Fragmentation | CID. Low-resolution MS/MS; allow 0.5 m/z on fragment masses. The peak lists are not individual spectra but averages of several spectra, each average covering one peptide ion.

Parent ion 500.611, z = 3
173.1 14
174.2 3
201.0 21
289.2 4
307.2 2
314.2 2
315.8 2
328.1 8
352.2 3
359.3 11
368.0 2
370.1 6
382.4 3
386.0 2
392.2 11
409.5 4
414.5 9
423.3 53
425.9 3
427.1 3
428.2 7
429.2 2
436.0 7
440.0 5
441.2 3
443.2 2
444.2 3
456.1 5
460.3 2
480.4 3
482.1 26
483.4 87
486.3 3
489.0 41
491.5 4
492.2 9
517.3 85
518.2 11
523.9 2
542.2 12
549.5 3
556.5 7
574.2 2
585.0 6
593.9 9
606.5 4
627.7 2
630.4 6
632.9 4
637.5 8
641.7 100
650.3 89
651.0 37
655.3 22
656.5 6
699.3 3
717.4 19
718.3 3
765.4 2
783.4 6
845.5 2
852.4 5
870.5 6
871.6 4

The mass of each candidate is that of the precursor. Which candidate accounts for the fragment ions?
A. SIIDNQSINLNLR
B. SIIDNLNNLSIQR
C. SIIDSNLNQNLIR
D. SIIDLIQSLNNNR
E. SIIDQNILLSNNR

Candidate D: SIIDLIQSLNNNR. The number of matched b and y ions is 6 for A, 6 for B, 8 for C, 17 for D and 6 for E.

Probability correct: 99%
Interpreted peaks:
* 173.1 = a2
* 201.0 = b2
* 289.2 = y2
* 314.2 = b3
* 328.1 = b6^2+
* 359.3 = y6^2+
* 392.2 = b7^2+
* 414.5 = y7-H2O^2+
* 423.3 = y7^2+
* 483.4 = b9-H2O^2+
* 492.2 = b9^2+
* 517.3 = y4
* 518.2 = y4 isotope
* 542.2 = b5
* 593.9 = y10^2+
* 630.4 = y5
* 650.3 = y11^2+
* 655.3 = b6
* 656.5 = b6 isotope
* 717.4 = y6
* 718.3 = y6 isotope
* 783.4 = b7
* 845.5 = y7
* 870.5 = b8
* 871.6 = b8 isotope